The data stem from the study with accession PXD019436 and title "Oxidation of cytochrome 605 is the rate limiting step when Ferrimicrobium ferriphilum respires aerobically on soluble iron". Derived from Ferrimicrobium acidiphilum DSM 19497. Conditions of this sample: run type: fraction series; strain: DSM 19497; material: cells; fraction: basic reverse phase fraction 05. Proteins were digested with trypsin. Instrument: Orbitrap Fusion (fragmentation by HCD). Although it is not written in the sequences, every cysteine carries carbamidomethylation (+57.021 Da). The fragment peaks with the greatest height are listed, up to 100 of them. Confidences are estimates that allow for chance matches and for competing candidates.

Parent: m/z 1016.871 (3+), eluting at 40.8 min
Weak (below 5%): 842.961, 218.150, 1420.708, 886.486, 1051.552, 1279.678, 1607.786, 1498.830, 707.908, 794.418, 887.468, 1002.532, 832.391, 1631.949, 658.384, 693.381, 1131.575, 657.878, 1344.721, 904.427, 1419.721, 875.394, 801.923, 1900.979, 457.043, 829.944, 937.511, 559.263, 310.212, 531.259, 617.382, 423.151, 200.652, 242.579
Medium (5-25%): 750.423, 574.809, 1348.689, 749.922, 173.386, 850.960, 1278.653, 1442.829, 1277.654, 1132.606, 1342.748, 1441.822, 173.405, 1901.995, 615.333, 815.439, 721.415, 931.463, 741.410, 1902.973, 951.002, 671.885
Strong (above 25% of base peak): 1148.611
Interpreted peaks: 218.150 y2, 310.212 PIV internal, 574.809 y11(2+), 615.333 b13(2+), 671.885 b14(2+), 721.415 b15(2+), 741.410 b16-NH3(2+), 749.922 b16(2+), 750.423 b16(2+) M+1, 815.439 b17(2+), 850.960 b18(2+), 886.486 b19(2+), 937.511 y8, 951.002 b20(2+), 1051.552 y10, 1131.575 y11-NH3, 1132.606 b12, 1148.611 y11, 1277.654 y12, 1278.653 y12 M+1, 1342.748 b14, 1348.689 y13, 1419.721 y14, 1441.822 b15, 1442.829 b15 M+1, 1498.830 b16, 1607.786 y16, 1900.979 b20, 1901.995 b20 M+1
Assignment: ITGLSGAHPLNAPIVGMAAEPGGTGYWLVAK, tentative; LTGLSGAHPLNAPIVGMAAEPGGTGYWLVAK, tentative
I/L variants: identical fragment masses.
Neutral mass: 3047.591 Da